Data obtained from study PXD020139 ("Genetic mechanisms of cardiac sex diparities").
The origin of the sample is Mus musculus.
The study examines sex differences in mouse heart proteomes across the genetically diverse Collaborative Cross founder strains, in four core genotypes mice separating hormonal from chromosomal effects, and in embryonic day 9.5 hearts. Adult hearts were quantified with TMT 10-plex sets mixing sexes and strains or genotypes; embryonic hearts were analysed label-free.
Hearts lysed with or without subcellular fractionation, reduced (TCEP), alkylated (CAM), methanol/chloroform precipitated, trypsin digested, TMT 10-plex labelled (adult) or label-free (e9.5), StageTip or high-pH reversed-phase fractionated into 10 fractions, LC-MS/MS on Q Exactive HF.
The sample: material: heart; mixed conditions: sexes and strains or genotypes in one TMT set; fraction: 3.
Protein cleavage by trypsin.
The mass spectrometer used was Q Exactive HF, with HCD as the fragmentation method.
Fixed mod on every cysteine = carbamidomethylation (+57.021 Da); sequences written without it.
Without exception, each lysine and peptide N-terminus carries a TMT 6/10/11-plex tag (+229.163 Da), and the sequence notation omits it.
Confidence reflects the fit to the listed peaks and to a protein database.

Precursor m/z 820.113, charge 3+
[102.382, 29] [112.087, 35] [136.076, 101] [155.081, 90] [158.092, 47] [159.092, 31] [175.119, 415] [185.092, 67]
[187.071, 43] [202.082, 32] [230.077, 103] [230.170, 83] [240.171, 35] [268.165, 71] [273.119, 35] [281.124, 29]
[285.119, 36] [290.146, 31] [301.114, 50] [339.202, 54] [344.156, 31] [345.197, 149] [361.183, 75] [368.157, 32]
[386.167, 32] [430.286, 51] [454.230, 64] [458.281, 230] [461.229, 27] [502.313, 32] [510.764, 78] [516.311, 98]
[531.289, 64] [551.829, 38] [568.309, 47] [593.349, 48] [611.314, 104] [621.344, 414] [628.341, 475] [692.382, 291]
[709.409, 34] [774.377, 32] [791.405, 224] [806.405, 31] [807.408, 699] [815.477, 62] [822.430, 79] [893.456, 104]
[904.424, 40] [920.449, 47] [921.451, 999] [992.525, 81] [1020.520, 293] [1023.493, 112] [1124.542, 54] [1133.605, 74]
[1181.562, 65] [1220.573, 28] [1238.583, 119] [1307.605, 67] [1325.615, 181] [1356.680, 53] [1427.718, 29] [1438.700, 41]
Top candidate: DSKLEAPAEEDVWEILR (prob. 0.90)
Modifications: only the fixed ones
Molecular formula: C104[13C]8H178N24[15N]2O35
Calculated mass: 2457.3157 Da
Explained intensity: 20%
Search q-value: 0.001
Protein's organism: Mus musculus
Identified fragments: y1 (175.12), y6 (815.48), y11 (1356.68), y12 (1427.72), b1 (345.20), b5 2+ (516.31), b6 2+ (551.83), b11 2+ (822.43), y1-NH3 (158.09), b14-H2O 2+ (1020.52), b16-H2O 2+ (1133.61), imm. R-NH3 (112.09), imm. W (159.09), intact tag (230.17)